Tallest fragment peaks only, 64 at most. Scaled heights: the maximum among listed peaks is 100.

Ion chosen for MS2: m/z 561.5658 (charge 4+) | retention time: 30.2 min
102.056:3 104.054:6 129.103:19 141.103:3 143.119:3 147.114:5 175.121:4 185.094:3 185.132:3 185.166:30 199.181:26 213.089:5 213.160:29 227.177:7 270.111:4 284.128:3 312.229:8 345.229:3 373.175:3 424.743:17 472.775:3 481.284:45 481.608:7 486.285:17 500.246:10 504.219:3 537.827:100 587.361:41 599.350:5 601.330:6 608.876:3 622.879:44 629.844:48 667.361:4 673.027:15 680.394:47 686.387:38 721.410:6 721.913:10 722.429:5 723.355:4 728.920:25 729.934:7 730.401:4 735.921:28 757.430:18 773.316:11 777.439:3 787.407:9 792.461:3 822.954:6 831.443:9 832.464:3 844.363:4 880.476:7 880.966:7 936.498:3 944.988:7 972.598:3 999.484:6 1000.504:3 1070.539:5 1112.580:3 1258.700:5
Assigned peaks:
- y1 +R, 175.121
- y7^2, 424.743
- y8^2 +I, 481.284
- y9^2 +I, 537.827
- y10^2 +V, 587.361
- y11^2 +A, 622.879
- y12^2 +D, 680.394
- y13^2 +P, 728.920
- y13^3, 486.285
- y14^2 +G, 757.430
- y15^2 +M, 822.954
- y16^2 +D, 880.476
- y17^2 +E, 944.988
- y18^3 +K, 673.027
- b2 +LI, 227.177
- b5 +KED, 599.350
- b7 +MG, 787.407
- b9 +PD, 999.484
- b9^2, 500.246
- b10 +A, 1070.539
- y7-NH3, 831.443
- y8-NH3^2, 472.775
- a2, 199.181
- int(PD-CO), 185.094
- int(VI-CO), 185.166
- int(PD), 213.089
- int(VI), 213.160
- int(GPD), 270.111
- int(PDA), 284.128
- int(KED), 373.175
- imm E, 102.056
- imm M, 104.054
Suggested sequence: LIKEDMGPDAVIIGSYRLPR
Probability: 99%
PTMs: none
Molecular formula: C100H167N27O29S
Theoretical neutral mass: 2242.2144 Da
Precursor mass error: +8.8 ppm
Matched intensity: 68%
Bonds covered: 13 of 19
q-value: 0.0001
Stretches of unproven order: G14-P19

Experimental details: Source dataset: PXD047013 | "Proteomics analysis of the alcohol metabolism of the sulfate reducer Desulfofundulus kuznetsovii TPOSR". Species sampled: Desulfofundulus sp. TPOSR. Cell pellets sonicated in Tris-HCl, reduced (DTT), denatured (urea), alkylated (acrylamide), protein aggregation capture on magnetic beads, trypsin digestion, C8 cleanup; nanoLC C18 50 min gradient, Orbitrap Exploris 480 MS/MS, label-free quantification. Sample details: strain: TPOSR (DSM 110707); genome: GCF_011393055.1; material: cells; treatment: lactate (20 mM) as electron donor; time: mid-exponential phase. Digested with trypsin. The spectra come from Orbitrap Exploris 480, and fragmentation was by HCD.